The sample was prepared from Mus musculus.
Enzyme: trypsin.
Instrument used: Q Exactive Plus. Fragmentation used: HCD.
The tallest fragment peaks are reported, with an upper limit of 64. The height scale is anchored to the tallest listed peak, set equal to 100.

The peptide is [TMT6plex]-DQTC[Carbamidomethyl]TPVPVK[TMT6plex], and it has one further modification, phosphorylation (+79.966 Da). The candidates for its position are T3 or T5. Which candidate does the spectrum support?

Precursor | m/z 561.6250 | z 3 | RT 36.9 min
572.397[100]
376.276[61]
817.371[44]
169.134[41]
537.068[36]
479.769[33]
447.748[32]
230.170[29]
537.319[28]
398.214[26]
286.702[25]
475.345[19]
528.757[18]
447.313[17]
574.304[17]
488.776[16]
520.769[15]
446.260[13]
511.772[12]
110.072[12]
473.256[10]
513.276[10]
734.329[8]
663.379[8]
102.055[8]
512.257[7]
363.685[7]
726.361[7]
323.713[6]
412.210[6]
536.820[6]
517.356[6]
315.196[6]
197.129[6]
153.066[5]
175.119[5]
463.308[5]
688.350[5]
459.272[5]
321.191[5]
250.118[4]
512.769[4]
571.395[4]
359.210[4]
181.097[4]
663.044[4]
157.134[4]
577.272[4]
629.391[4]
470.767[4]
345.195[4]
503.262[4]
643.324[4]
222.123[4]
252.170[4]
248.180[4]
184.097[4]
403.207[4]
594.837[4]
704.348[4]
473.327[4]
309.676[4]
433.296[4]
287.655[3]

When tested against b3 at 574.304 and b4 at 734.329, the placement at T5 holds and the placement at T3 does not. The residue carrying it is T5: [TMT6plex]-DQTC[Carbamidomethyl]T[Phospho]PVPVK[TMT6plex].

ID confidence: 99%
Ions assigned: 376.28 [y1], 475.35 [y2], 572.40 [y3], 286.70 [y3^2+], 345.20 [b1], 473.26 [b2], 574.30 [b3], 734.33 [b4], 817.37 [b5-98], 230.17 [cleaved tag]